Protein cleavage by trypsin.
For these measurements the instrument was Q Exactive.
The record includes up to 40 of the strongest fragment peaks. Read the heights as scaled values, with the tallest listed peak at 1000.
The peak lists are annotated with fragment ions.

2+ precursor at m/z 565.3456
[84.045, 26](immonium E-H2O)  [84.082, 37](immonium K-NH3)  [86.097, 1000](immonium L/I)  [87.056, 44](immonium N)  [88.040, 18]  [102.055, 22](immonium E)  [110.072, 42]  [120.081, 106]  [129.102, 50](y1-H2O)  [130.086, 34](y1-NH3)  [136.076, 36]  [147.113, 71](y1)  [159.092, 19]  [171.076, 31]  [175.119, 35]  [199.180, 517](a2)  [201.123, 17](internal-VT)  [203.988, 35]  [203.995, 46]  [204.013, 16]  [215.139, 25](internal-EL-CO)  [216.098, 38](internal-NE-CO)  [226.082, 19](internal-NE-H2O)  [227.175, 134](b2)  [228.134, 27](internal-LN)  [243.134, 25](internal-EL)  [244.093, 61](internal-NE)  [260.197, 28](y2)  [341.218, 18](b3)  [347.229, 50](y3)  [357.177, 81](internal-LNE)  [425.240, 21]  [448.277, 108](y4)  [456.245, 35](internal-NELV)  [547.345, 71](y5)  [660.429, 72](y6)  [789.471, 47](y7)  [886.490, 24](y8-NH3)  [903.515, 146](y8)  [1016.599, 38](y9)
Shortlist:
  LLNELVTSIK (prob. 99%)
Modifications: none
Calculated monoisotopic mass: 1128.6754 Da
Precursor error: +1.1 ppm
Backbone bonds with an ion: 9 of 9
Neutral mass: 1128.677 Da
Order not shown by the fragments: none